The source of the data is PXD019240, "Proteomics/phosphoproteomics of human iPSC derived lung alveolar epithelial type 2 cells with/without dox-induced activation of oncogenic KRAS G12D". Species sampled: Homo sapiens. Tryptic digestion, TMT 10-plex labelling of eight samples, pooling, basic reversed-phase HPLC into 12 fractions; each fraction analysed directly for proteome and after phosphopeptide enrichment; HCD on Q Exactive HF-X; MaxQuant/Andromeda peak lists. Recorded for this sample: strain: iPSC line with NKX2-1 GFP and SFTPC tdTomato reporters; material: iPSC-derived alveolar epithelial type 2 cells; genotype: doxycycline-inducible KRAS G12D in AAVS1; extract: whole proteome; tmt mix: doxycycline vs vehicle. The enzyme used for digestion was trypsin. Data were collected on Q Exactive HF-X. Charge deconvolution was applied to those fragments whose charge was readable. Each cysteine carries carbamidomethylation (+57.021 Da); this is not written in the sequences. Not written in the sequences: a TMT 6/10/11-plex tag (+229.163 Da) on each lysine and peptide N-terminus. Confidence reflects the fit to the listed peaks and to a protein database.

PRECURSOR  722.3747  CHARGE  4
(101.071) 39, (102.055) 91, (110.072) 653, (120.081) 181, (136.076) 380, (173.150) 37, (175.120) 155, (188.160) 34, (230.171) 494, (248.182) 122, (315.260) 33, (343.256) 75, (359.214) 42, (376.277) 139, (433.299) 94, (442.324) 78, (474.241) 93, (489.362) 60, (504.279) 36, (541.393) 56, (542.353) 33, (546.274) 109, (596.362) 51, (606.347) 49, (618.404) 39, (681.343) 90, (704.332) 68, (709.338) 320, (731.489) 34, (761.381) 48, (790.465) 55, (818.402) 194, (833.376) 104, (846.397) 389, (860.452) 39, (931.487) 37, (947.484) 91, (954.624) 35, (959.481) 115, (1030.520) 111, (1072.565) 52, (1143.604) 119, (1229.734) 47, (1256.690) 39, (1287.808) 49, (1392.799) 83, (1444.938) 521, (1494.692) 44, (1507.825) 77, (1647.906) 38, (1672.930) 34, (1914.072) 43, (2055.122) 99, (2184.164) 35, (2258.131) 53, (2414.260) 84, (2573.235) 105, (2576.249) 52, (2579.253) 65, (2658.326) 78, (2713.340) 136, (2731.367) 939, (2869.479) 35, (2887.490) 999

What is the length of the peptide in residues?
A total of 17 residues.

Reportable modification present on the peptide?
No, none.

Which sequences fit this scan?
EDTEEYNLRDYFEKYGK - 99%

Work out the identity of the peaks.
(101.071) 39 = unknown, (102.055) 91 = immonium E, (110.072) 653 = unknown, (120.081) 181 = immonium F, (136.076) 380 = immonium Y, (173.150) 37 = unknown, (175.120) 155 = unknown, (188.160) 34 = unknown, (230.171) 494 = intact tag, (248.182) 122 = unknown, (315.260) 33 = unknown, (343.256) 75 = unknown, (359.214) 42 = b1, (376.277) 139 = y1, (433.299) 94 = y2, (442.324) 78 = unknown, (474.241) 93 = b2, (489.362) 60 = unknown, (504.279) 36 = unknown, (541.393) 56 = unknown, (542.353) 33 = unknown, (546.274) 109 = unknown, (596.362) 51 = y3, (606.347) 49 = unknown, (618.404) 39 = unknown, (681.343) 90 = unknown, (704.332) 68 = b4, (709.338) 320 = unknown, (731.489) 34 = unknown, (761.381) 48 = unknown, (790.465) 55 = unknown, (818.402) 194 = unknown, (833.376) 104 = b5, (846.397) 389 = unknown, (860.452) 39 = unknown, (931.487) 37 = unknown, (947.484) 91 = unknown, (954.624) 35 = unknown, (959.481) 115 = unknown, (1030.520) 111 = unknown, (1072.565) 52 = unknown, (1143.604) 119 = unknown, (1229.734) 47 = y6, (1256.690) 39 = unknown, (1287.808) 49 = unknown, (1392.799) 83 = y7, (1444.938) 521 = unknown, (1494.692) 44 = b10, (1507.825) 77 = y8, (1647.906) 38 = unknown, (1672.930) 34 = unknown, (1914.072) 43 = unknown, (2055.122) 99 = unknown, (2184.164) 35 = unknown, (2258.131) 53 = unknown, (2414.260) 84 = unknown, (2573.235) 105 = unknown, (2576.249) 52 = unknown, (2579.253) 65 = unknown, (2658.326) 78 = unknown, (2713.340) 136 = unknown, (2731.367) 939 = unknown, (2869.479) 35 = unknown, (2887.490) 999 = unknown

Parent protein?
Heterogeneous nuclear ribonucleoprotein A3 (HNRNPA3, P51991), residues 135 to 151.

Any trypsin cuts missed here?
Yes, 2; the enzyme did not cut after R9 and K14.

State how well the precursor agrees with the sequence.
The deviation from the calculated m/z of 722.3746 is +0.2 ppm.

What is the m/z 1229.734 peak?
The ion y6 accounts for m/z 1229.734: the last 6 residues (FEKYGK), charge 1+.